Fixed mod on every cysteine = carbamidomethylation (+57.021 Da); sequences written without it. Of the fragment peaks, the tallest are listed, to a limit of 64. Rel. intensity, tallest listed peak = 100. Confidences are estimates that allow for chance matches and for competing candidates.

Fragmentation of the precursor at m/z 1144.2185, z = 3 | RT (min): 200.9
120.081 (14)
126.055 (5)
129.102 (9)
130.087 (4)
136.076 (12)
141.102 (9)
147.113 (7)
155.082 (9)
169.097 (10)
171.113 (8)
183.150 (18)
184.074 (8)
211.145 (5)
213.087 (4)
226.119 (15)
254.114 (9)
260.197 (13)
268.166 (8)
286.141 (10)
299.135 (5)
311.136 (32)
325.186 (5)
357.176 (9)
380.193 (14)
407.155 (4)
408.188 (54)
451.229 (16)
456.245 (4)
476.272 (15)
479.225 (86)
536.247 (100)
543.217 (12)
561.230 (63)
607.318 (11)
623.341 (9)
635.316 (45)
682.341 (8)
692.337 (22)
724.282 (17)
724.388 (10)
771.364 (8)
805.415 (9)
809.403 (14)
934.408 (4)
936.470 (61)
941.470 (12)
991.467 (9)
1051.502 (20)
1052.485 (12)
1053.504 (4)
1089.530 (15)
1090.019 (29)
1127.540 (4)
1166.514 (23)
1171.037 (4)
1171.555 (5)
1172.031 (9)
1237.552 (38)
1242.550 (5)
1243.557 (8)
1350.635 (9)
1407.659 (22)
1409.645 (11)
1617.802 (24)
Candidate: VN(-nh3)GGPAGVGLDAVYPGGSFDPLGLADDPDTFSELK (70%)
Observed mass: 3429.634 Da
Identified fragments: [(120.081, "imm. F"), (129.102, "y1-H2O"), (130.087, "y1-NH3"), (136.076, "imm. Y"), (147.113, "y1"), (155.082, "int(GP)"), (169.097, "a2"), (171.113, "int(GL)"), (183.150, "int(PL-CO)"), (211.145, "int(PL)"), (213.087, "int(DP)"), (226.119, "a3"), (254.114, "b3"), (260.197, "y2"), (268.166, "int(PLG)"), (286.141, "int(GLD)"), (299.135, "int(PGGS)"), (311.136, "b4"), (325.186, "int(PAGV)"), (357.176, "int(GLDA)"), (380.193, "a5"), (407.155, "int(GSFD)"), (408.188, "b5"), (451.229, "a6"), (476.272, "y4"), (479.225, "b6"), (536.247, "b7"), (561.230, "int(PGGSFD)"), (607.318, "a8"), (623.341, "y5"), (635.316, "b8"), (692.337, "b9"), (724.388, "y6"), (805.415, "b10"), (809.403, "y15 2+"), (936.470, "y8"), (1051.502, "y9"), (1166.514, "y10"), (1171.037, "y22 2+"), (1237.552, "y11"), (1350.635, "y12"), (1407.659, "y13"), (1617.802, "y15")]

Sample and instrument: In terms of species, the sample is from Chlorella vulgaris. Sample details: material: whole cells; treatment: spark discharge; extract: pellet; time: directly processed. Peptides were produced with trypsin as the protease. Fragmentation: HCD; instrument: Q Exactive.